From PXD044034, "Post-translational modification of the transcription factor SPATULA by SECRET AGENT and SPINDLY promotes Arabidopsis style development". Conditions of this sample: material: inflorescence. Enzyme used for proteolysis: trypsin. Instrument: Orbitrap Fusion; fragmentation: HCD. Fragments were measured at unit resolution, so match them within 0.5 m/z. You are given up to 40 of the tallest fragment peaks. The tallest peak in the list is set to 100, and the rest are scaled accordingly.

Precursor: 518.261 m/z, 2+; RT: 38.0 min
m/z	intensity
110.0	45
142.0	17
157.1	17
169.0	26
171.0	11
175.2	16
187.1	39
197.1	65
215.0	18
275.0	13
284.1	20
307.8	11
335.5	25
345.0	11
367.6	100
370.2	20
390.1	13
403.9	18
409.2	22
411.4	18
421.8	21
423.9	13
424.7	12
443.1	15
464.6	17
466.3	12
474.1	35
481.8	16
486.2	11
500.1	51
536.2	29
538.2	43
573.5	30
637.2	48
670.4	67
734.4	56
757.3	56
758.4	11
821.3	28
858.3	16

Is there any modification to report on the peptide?
Yes, modified as follows: oxidation on M7.

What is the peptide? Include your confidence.
LTSPVEM(+15.99)SR - 99%

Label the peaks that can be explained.
175.2: y1 | 409.2: y3 | 538.2: y4 | 637.2: y5 | 734.4: y6 | 367.6: y6²⁺ | 821.3: y7 | 215.0: b2 | 157.1: y1-H2O | 197.1: b2-H2O | 284.1: b3-H2O | 187.1: a2

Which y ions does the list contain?
y1, y3, y4, y5, y6 and y7.

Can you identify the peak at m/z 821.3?
Ion y7 is the peak at m/z 821.3: the last 7 residues (SPVEMSR), charge 1+.